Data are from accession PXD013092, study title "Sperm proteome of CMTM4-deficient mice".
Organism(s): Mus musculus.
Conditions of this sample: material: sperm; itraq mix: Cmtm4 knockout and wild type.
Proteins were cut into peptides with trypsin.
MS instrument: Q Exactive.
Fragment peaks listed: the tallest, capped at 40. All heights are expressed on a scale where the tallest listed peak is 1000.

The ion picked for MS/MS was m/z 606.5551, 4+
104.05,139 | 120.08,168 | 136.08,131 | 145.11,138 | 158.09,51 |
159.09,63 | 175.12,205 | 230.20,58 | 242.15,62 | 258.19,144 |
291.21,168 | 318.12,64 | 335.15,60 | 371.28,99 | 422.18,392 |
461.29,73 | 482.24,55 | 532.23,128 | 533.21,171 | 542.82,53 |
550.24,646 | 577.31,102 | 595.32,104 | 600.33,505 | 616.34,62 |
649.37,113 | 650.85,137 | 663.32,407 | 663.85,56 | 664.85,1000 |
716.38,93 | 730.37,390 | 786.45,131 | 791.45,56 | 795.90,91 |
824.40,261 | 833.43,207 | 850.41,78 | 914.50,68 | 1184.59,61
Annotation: y1 +R = 175.12; y2 +C(cam) = 335.15; y3 +S = 422.18; y4 +Q = 550.24; y5 +L = 663.32; y7 +GL = 833.43; b1 +(itraq4)-L = 258.19; b2 +I = 371.28; b4 +YD = 649.37; b5^2 +K(itraq4) = 461.29; b6^2 +Y = 542.82; b7^2 +D = 600.33; b8^2 +E = 664.85; b9^2 +M = 730.37; b10^2 +M = 795.90; b11^2 +G = 824.40; y1-NH3 = 158.09; y2-NH3 = 318.12; y4-H2O = 532.23; y4-NH3 = 533.21; a1 = 230.20; LQ internal = 242.15; imm. M = 104.05; imm. Y = 136.08; whole tag = 145.11
Match: (itraq4)-LIYDK(itraq4)YDEMMGLLQSC(cam)R (confident)
Formula: C100[13C]6H171N25[15N]2O31S3
Calculated mass: 2422.1938 Da
Mass error: -1.1 ppm
Matched intensity: 80%
Cleavages seen: 15 of 16
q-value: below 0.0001
Source protein: Dynein axonemal heavy chain 17 (Dnah17, Q69Z23)
Taxon: Mus musculus
Neutral mass: 2422.191 Da
Order not fixed by the main ion series: Y3-D4